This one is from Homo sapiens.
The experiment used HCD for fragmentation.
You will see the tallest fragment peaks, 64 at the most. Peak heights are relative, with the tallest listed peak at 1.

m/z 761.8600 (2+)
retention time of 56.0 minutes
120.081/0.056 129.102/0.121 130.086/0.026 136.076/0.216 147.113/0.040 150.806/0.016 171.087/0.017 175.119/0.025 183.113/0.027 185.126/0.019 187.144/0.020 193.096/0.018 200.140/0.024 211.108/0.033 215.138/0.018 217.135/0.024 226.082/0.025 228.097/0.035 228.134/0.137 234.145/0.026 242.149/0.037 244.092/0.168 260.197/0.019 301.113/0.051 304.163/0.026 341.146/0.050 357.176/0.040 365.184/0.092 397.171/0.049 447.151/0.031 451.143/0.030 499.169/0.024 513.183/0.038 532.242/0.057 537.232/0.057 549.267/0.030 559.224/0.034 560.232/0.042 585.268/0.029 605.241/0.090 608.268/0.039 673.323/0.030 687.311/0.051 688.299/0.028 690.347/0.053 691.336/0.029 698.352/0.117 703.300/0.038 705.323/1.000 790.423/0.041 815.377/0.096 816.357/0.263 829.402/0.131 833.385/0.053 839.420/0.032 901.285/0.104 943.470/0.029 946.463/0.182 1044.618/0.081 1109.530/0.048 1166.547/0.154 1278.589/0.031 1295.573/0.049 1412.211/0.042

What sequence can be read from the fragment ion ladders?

Precursor m/z 761.8600, charge 2+, neutral mass 1521.705 Da.

y series | from C-terminus | start H2O + H+ (19.018):
y1 147.113: +128.095 = K
y2 234.145: +87.032 = S
y3 365.184: +131.039 = M
y5 537.232: +172.048 = a gap that may be D + G (this step gives no order)
y6 608.268: +71.036 = A
y7 705.323: +97.055 = P
y8 833.385: +128.062 = Q
y9 946.463: +113.078 = L/I
y10 1109.530: +163.067 = Y
y11 1166.547: +57.017 = G
From the end of the y ladder to the whole peptide (MH+): 356.17 = an unresolved gap

We read the b series from the N-terminus, starting from a proton (1.007):
b2 228.134: +227.127 = a gap that may be A + R, or L/I + N, or Q + V (this step gives no order)
b3 357.176: +129.042 = E
b? 690.347: +333.171 = an unresolved gap

These singly charged ions give only part of the sequence: <227.127>EGYLQPA<172.048>MSK. Each L may be isoleucine.

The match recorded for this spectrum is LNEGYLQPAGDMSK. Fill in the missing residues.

LN accounts for the 227.127 gap (calc. 227.127).
GD accounts for the 172.048 gap (calc. 172.048).
Its calculated mass is 1521.713 Da, and the precursor gives 1521.705.

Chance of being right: 0.99
Peak labels: 705.323 y7+, 816.357 y8-NH3+, 136.076 imm Y, 946.463 y9+, 244.092 int. NE, 1166.547 y11+, 228.134 b2+, 129.102 y1-H2O+, 815.377 y8-H2O+, 365.184 y3+, 537.232 y5+, 833.385 y8+, 690.347 b6+, 687.311 y7-H2O+, 301.113 int. NEG, 341.146 int. PAGD, 397.171 b4-NH3+, 1109.530 y10+, 560.232 b5-NH3+, 357.176 b3+, 147.113 y1+, 608.268 y6+, 242.149 int. LQ, 211.108 b2-NH3+, 673.323 b6-NH3+, 688.299 y7-NH3+, 130.086 y1-NH3+, 234.145 y2+, 226.082 int. NE-H2O, 200.140 a2+